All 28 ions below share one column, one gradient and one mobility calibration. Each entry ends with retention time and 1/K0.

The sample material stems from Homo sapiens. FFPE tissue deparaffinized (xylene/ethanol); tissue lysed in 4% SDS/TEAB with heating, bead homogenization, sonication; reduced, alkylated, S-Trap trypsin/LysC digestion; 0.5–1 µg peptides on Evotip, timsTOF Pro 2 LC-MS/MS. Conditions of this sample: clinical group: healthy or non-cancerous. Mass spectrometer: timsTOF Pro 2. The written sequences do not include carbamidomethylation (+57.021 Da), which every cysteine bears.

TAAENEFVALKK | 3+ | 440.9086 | 24.0 min | 0.735
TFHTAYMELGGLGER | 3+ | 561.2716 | 49.1 min | 0.828
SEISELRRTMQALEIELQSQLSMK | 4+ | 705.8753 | 86.1 min | 0.906
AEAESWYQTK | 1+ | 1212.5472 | 23.9 min | 1.494
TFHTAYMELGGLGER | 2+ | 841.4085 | 49.3 min | 1.061
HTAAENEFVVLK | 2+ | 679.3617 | 31.0 min | 1.013
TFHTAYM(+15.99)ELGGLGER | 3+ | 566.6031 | 40.0 min | 0.827
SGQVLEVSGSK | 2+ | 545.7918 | 13.8 min | 0.851
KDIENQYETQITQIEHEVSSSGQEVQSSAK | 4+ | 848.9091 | 65.1 min | 0.969
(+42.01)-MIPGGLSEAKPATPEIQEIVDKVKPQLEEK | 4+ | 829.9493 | 71.4 min | 1.056
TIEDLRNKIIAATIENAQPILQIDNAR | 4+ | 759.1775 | 81.6 min | 0.983
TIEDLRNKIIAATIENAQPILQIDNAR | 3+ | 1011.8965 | 81.5 min | 1.066
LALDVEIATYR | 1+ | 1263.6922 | 58.2 min | 1.543
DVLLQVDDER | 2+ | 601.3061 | 39.6 min | 0.939
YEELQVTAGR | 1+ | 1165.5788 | 24.1 min | 1.451
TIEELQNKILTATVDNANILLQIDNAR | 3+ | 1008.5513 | 86.1 min | 1.033
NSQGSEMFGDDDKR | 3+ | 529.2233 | 13.3 min | 0.823
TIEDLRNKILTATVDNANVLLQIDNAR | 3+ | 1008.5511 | 83.9 min | 1.056
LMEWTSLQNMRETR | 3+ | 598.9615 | 50.1 min | 0.857
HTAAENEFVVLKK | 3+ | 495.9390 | 20.4 min | 0.809
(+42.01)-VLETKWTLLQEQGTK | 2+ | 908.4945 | 62.3 min | 1.123
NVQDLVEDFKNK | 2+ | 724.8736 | 49.9 min | 1.040
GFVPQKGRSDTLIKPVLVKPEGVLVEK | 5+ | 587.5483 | 42.9 min | 0.942
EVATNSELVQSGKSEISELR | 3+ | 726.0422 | 44.9 min | 0.916
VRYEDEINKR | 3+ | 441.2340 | 10.0 min | 0.760
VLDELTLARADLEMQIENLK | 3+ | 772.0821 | 79.3 min | 0.917
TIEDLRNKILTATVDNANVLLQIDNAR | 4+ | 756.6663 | 83.9 min | 0.988
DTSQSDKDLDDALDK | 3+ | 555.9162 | 24.8 min | 0.798